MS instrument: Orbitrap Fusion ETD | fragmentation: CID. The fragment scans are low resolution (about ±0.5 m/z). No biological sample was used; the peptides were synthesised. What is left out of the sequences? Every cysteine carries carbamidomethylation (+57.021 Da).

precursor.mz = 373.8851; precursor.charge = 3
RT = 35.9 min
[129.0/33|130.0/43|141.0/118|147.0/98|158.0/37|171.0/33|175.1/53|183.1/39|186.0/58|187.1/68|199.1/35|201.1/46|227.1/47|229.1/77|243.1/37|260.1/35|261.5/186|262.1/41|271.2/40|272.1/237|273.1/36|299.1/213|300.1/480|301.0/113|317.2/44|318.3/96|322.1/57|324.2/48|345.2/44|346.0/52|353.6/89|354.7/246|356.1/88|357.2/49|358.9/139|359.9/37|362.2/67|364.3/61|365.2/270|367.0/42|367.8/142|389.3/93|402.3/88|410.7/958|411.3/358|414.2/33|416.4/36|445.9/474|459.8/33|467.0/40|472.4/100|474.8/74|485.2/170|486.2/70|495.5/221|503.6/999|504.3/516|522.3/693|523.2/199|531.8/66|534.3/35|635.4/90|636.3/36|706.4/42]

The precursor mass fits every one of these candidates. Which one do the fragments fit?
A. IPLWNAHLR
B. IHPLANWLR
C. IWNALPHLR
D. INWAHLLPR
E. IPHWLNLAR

Candidate C: IWNALPHLR.

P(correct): 99%
Labelled peaks: y(1) 175.1; y(4) 522.3; y(4)++ 261.5; y(5) 635.4; y(5)++ 318.3; y(6) 706.4; y(6)++ 353.6; y(7)++ 410.7; y(8)++ 503.6; b(2) 300.1; b(3) 414.2; b(4) 485.2; a(2) 272.1; b(4) 13C 486.2; y(4) 13C 523.2; y(5) 13C 636.3